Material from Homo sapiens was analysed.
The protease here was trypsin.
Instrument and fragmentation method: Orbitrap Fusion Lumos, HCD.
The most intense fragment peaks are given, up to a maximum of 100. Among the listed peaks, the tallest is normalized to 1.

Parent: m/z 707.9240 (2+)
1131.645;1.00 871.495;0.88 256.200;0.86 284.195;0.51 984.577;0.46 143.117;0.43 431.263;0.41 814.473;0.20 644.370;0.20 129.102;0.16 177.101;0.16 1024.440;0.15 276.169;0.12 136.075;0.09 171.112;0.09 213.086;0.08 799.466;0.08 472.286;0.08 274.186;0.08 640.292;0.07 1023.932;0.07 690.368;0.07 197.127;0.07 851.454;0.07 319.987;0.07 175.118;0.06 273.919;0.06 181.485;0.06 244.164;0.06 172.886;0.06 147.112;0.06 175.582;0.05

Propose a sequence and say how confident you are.
(cam)-ILFIGGITAPTVR - 0.85

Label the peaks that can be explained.
1131.65,y11
871.50,y9
256.20,a2
284.20,b2
984.58,y10
143.12,a1
431.26,b3
814.47,y8
644.37,y6
171.11,b1
472.29,y4
274.19,y2
175.12,y1

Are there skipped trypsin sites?
Zero missed sites.

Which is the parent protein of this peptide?
Phosphatidylserine synthase 1 (PTDSS1, P48651), residues 324 to 336.

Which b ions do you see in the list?
b1, b2 and b3.